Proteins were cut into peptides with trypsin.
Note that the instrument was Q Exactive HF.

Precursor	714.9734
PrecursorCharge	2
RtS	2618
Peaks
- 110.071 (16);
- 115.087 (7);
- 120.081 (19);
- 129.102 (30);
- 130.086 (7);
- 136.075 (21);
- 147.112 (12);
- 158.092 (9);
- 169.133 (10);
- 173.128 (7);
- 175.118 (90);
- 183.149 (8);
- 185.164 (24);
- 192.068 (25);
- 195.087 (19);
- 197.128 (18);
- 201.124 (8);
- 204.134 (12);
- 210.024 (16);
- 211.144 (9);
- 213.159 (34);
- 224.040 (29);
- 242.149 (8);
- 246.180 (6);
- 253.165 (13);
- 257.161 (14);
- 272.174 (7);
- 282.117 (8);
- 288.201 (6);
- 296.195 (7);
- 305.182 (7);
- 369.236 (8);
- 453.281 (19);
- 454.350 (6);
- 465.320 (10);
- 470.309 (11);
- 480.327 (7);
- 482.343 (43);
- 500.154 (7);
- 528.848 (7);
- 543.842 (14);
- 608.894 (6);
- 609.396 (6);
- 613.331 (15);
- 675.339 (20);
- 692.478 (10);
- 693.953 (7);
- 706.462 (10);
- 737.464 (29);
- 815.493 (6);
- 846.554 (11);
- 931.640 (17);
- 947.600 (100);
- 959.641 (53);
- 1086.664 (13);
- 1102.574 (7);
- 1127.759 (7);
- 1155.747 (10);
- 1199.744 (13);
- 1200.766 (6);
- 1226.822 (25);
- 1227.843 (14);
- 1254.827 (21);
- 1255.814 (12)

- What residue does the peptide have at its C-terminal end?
  It is arginine (R).

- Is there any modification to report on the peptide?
  Nope.

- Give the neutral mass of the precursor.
  The value is 1427.932 Da, the product of (m/z − 1.00728) and 2.

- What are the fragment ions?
  158.092 y(1)-NH3+, 169.133 int. PV-CO, 175.118 y(1)+, 183.149 int. PL-CO, 185.164 a(2)+, 197.128 int. PV, 211.144 int. PL, 213.159 b(2)+, 257.161 y(2)-NH3+, 296.195 int. PVV, 369.236 y(7)++, 453.281 y(4)-NH3+, 454.350 a(4)+, 465.320 b(4)-NH3+, 470.309 y(4)+, 480.327 b(9)++, 482.343 b(4)+, 528.848 b(10)++, 543.842 y(10)-NH3++, 608.894 y(11)++, 609.396 y(11)++ isotope, 692.478 b(6)+, 706.462 parent-NH3++, 737.464 y(7)+, 846.554 b(8)+, 931.640 a(9)+, 947.600 y(9)+, 959.641 b(9)+, 1127.759 a(11)+, 1155.747 b(11)+, 1254.827 b(12)+

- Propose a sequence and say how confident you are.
  1. IVIRPLPGLPVVR | 0.99

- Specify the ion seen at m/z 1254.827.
  The ion at m/z 1254.827 is b(12)+, corresponding to the first 12 residues (IVIRPLPGLPVV), charge 1+.

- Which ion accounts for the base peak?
  The peak at m/z 947.600 is y(9)+: the last 9 residues (PLPGLPVVR), charge 1+.

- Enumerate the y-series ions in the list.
  y1, y4, y7, y9 and y11.

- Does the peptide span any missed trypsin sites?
  No missed cleavages.